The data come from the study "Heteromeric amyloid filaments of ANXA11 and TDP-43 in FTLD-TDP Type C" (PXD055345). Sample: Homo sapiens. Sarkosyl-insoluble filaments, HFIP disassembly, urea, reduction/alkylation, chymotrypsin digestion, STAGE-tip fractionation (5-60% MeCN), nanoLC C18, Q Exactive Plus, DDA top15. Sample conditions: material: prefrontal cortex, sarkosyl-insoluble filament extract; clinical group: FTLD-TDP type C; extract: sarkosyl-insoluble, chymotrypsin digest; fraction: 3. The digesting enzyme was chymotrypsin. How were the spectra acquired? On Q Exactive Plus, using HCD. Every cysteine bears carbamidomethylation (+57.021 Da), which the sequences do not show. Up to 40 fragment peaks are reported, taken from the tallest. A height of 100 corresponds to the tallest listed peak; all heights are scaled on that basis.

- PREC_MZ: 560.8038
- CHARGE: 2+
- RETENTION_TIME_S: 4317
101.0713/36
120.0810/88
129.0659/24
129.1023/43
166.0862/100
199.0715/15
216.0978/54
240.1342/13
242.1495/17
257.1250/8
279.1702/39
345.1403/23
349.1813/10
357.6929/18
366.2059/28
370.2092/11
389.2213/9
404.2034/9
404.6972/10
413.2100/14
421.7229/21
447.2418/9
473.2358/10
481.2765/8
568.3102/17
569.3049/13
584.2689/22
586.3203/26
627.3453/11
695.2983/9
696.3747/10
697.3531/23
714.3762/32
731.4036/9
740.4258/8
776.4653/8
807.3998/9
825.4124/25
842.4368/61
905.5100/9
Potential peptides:
#1 TNEKLQQLF, probability 99%
Theoretical neutral mass: 1119.5924 Da
Mass error: +0.6 ppm
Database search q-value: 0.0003
Observed mass: 1119.593 Da
What each peak is:
m/z 166.09: y1
m/z 120.08: immonium F
m/z 842.44: b7
m/z 216.10: b2
m/z 279.17: y2
m/z 101.07: immonium Q
m/z 714.38: b6
m/z 586.32: b5
m/z 825.41: b7-NH3
m/z 345.14: b3
m/z 697.35: b6-NH3
m/z 421.72: b7 2+
m/z 357.69: b6 2+
m/z 568.31: b5-H2O
m/z 242.15: int. LQ
m/z 199.07: b2-NH3
m/z 413.21: b7-NH3 2+
m/z 370.21: int. LQQ
m/z 349.18: b6-NH3 2+
m/z 473.24: b4
m/z 905.51: y7
m/z 389.22: y3-H2O
m/z 257.13: int. QQ
m/z 776.47: y6